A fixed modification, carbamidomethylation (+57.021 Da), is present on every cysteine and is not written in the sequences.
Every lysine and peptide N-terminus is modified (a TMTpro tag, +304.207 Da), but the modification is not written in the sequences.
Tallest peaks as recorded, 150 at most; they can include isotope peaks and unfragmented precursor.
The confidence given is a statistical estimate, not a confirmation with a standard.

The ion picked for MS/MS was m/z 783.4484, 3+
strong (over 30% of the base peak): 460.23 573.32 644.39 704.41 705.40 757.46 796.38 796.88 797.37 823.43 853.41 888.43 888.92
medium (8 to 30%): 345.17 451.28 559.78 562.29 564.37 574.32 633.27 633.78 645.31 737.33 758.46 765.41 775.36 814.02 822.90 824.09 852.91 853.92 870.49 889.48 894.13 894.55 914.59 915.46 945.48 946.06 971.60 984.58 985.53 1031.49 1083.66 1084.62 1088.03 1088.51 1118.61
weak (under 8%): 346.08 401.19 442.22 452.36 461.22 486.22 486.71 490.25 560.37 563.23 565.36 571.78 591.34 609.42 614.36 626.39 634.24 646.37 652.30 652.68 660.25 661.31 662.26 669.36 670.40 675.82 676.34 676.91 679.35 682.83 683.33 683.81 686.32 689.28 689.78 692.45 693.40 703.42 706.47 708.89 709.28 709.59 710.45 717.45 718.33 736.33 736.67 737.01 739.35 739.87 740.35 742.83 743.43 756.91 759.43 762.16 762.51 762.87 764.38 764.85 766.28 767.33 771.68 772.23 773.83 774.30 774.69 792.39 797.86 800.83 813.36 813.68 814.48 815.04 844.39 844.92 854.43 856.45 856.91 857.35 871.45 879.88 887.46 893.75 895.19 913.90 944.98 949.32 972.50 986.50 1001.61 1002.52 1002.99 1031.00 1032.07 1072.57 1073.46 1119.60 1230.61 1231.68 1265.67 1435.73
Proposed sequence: GQTLPLGFM[+15.9949]VNLLALDGLR
Confidence: very strong, 99%
Competing matches: none
PTMs: oxidation on M9
Elemental formula: C100[13C]7H179N25[15N]2O29S
Explained intensity: 51%
Cleavages seen: 16 of 18
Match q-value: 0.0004
From protein: SAC3 domain-containing protein 1 (SAC3D1, A6NKF1)
Residues: 316-334
Species: Homo sapiens
Observed mass: 2347.323 Da
Residues the ladder does not order: G1-Q2, P5-L6
Fragment matches:
345.17: y3+
460.23: y4+
573.32: y5+
644.39: y6+
757.46: y7+
870.49: y8+
984.58: y9+
1083.66: y10+
1230.61: y11+
823.43: y15++
490.25: b2+
591.34: b3+
704.41: b4+
914.59: b6+
971.60: b7+
1118.61: b8+
559.78: b8++
1265.67: b9+
633.27: b9++
796.88: b12++
853.41: b13++
888.92: b14++
945.48: b15++
1031.49: b17++
1088.03: b18++
442.22: y4-H2O+
626.39: y6-H2O+
765.41: y14-H2O++
814.02: y15-H2O++
461.22: y4+ isotope
645.31: y6+ isotope
705.40: b4+ isotope
758.46: y7+ isotope
871.45: y8+ isotope
915.46: b6+ isotope
972.50: b7+ isotope
985.53: y9+ isotope
1084.62: y10+ isotope
1119.60: b8+ isotope
1231.68: y11+ isotope

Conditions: This sample is of Homo sapiens origin. Experimental condition: strain: Ramos; material: cells; extract: streptavidin enrichment of probe-labelled proteins (protein-directed ABPP); method: TMT multiplex, MS3, Orbitrap; multiplexed conditions: DMSO or competitors FWG-1A, FWG-1B, FWG-2A, FWG-2B (50 µM, 3 h) followed by alkyne probes FWG-3A, FWG-3B, FWG-4A, FWG-4B (10 µM, 1 h); fraction: 10. Digestion enzyme: trypsin. Note that fragmentation was by CID. Low-resolution MS/MS; allow 0.5 m/z on fragment masses.